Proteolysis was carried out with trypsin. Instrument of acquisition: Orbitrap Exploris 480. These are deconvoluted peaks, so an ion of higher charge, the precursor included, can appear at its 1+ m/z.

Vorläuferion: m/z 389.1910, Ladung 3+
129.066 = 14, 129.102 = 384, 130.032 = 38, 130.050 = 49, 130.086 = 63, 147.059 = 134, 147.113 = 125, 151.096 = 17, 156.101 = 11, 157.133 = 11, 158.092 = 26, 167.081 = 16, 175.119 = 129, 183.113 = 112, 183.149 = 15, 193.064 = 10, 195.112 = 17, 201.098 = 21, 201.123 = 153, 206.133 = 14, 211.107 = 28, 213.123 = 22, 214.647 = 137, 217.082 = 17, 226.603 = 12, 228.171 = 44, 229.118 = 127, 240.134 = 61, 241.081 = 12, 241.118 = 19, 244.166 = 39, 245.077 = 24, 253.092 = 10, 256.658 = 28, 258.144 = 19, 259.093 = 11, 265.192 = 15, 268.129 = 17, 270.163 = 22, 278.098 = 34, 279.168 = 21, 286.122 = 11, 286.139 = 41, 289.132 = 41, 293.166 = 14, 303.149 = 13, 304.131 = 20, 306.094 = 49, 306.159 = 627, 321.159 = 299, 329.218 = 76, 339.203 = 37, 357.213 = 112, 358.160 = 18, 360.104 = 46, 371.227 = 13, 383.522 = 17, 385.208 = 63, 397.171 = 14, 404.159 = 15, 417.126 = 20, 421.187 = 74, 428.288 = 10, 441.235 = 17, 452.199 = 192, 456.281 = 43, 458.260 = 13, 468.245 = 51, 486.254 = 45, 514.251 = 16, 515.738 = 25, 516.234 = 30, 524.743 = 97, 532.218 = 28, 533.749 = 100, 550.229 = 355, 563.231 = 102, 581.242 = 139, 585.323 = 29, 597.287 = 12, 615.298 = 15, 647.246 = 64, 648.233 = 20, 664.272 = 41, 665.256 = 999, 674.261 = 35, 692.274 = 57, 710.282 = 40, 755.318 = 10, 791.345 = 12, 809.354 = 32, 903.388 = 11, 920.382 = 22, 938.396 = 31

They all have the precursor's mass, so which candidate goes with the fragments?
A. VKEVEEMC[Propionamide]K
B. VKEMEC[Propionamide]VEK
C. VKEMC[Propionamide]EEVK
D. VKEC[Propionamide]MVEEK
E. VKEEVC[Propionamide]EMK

Which one? A, VKEVEEMC[Propionamide]K. Ion types: b and y; matched: 14 for A, 7 for B, 8 for C, 6 for D and 10 for E.

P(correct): 90%
Explained peaks:
- 129.102: y1-H2O
- 130.086: y1-NH3
- 147.113: y1
- 226.603: y3(2+)
- 228.171: b2
- 293.166: b5(2+)
- 303.149: y2-H2O
- 304.131: y2-NH3
- 321.159: y2
- 329.218: a3
- 339.203: b3-H2O
- 357.213: b3
- 358.160: int(EVE)
- 428.288: a4
- 452.199: y3
- 456.281: b4
- 486.254: int(KEVE)
- 524.743: y8-H2O(2+)
- 533.749: y8(2+)
- 563.231: y4-H2O
- 581.242: y4
- 585.323: b5
- 692.274: y5-H2O
- 710.282: y5
- 791.345: y6-H2O
- 809.354: y6
- 920.382: y7-H2O
- 938.396: y7